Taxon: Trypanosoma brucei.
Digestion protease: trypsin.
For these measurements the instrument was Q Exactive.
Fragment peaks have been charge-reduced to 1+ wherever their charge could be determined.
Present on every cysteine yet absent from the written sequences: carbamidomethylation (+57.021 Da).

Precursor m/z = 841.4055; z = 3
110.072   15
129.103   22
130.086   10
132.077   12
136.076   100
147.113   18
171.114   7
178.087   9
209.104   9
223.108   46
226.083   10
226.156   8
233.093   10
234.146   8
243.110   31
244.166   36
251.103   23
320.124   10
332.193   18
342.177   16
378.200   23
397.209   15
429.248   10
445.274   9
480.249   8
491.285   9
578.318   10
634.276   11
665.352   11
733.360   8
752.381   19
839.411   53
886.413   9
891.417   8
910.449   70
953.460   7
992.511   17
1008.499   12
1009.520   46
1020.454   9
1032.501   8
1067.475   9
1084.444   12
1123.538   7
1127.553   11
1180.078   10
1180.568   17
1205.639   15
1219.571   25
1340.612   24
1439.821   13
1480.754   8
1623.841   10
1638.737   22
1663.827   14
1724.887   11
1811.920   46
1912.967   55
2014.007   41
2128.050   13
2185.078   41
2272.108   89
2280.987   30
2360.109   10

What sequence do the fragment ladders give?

The precursor's neutral mass is 2521.195 Da, given m/z 841.4055 and charge 3+.

y fragments, read from the C-terminus, starting with one water and one proton (19.018):
y1 147.113: +128.095 = K
y2 234.146: +87.033 = S
y4 378.200: +144.054 = a gap that fits G + S (order open)
y5 491.285: +113.085 = L/I
y6 578.318: +87.033 = S
y7 665.352: +87.034 = S
y8 752.381: +87.029 = S
y9 839.411: +87.030 = S
y10 910.449: +71.038 = A
y11 1009.520: +99.071 = V
y13 1205.639: +196.119 = a gap that fits P + V (order open)
y 1623.841: +418.202 = a gap that this step does not resolve
y 1724.887: +101.046 = T
y 1811.920: +87.033 = S
y 1912.967: +101.047 = T
y 2014.007: +101.040 = T
y 2128.050: +114.043 = N
y 2185.078: +57.028 = G
y 2272.108: +87.030 = S
MH+ exceeds the last y ion by 250.09, corresponding to a gap that fits S + Y (order open)

These singly charged ions give only part of the sequence: [250.09]SGNTTST[418.202][196.119]VASSSSL[144.054]SK. Read L as L or I.

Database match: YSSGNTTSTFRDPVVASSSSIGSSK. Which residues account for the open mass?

250.09 Da is YS, whose residues add up to 250.095.
418.202 Da is FRD, whose residues add up to 418.196.
196.119 Da is PV, whose residues add up to 196.121.
144.054 Da is GS, whose residues add up to 144.053.
Calculated mass 2521.193 Da; observed 2521.195 Da.

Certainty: 99%
Assigned peaks: 129.103 -> y1-H2O; 130.086 -> y1-NH3; 136.076 -> Y immonium; 147.113 -> y1; 171.114 -> int(VA); 223.108 -> a2; 233.093 -> b2-H2O; 234.146 -> y2; 251.103 -> b2; 320.124 -> b3-H2O; 378.200 -> y4; 491.285 -> y5; 578.318 -> y6; 665.352 -> y7; 752.381 -> y8; 839.411 -> y9; 910.449 -> y10; 1009.520 -> y11; 1127.553 -> y23-H2O^2; 1180.078 -> y24^2; 1205.639 -> y13; 1623.841 -> y16; 1724.887 -> y17; 1811.920 -> y18; 1912.967 -> y19; 2014.007 -> y20; 2128.050 -> y21; 2185.078 -> y22; 2272.108 -> y23